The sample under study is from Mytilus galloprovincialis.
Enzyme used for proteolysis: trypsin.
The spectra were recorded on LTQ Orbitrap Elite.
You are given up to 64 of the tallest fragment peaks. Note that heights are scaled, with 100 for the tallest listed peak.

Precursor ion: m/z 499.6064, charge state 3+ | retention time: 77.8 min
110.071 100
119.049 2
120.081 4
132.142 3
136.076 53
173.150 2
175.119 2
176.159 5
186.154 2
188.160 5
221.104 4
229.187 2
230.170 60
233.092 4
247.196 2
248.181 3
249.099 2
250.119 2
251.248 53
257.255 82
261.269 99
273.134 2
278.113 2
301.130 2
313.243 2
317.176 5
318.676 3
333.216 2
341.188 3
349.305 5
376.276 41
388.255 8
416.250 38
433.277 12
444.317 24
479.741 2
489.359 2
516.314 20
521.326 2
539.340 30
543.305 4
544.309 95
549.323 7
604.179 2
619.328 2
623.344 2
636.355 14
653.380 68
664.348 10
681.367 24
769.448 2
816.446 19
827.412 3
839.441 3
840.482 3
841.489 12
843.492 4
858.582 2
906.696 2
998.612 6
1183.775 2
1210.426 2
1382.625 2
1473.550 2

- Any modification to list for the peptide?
  Yes. Present: a TMT 6/10/11-plex tag on the N-terminus and a TMT 6/10/11-plex tag on K7.

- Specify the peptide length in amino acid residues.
  Its length is 7 residues.

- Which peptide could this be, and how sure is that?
  (+229.16)-WQHYNYK(+229.16) 99%

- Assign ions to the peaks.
  110.07 imm(H), 544.31 b2, 653.38 y3, 230.17 cleaved tag, 136.08 imm(Y), 376.28 y1, 416.25 b1, 539.34 y2, 681.37 b3, 516.31 a2, 816.45 y4, 636.36 y3-17, 388.26 a1, 827.41 b4-17, 341.19 b3^2+, 479.74 b5^2+, 273.13 int. HY-28, 301.13 int. HY, 278.11 int. YN, 521.33 y2-18, 250.12 int. YN-28

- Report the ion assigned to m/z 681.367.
  The peak at m/z 681.367 is the ion b3, which here means the first 3 residues (WQH), charge 1+.

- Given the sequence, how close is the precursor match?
  -0.3 ppm, based on a calculated m/z of 499.6065.

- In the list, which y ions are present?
  y1, y2, y3 and y4.

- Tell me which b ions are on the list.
  b1, b2, b3 and b5.